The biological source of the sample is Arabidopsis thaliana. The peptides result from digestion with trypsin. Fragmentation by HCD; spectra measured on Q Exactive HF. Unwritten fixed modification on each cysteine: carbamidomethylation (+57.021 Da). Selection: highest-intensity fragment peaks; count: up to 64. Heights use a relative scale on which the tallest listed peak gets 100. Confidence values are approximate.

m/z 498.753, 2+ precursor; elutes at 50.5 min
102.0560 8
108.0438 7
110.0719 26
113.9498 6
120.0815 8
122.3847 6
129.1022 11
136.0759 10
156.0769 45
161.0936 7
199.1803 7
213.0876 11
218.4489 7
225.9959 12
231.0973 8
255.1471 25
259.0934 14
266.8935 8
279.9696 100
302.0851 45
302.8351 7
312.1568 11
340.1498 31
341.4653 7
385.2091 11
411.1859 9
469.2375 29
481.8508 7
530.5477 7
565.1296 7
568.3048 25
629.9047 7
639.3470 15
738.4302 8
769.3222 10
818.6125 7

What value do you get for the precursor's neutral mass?
995.491 Da, obtained as 2 × (m/z − 1.00728).

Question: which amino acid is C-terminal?
Histidine, symbol H.

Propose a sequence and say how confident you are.
EEVAVDVVH 0.99

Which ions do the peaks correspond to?
156.0769	y1 +H
255.1471	y2 +V
469.2375	y4 +DV
568.3048	y5 +V
639.3470	y6 +A
259.0934	b2 +EE
340.1498	b3-H2O
411.1859	b4-H2O
102.0560	a1
231.0973	a2
385.2091	VAVD internal
110.0719	immonium H

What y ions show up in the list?
y1, y2, y4, y5 and y6.

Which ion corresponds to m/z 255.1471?
m/z 255.1471 is assigned as y2, that is, the last 2 residues (VH), charge 1+.

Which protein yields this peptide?
Uncharacterized protein (AN1_LOCUS24596, A0A5S9YAR6), residues 216 to 224 (shared; other genes: 3).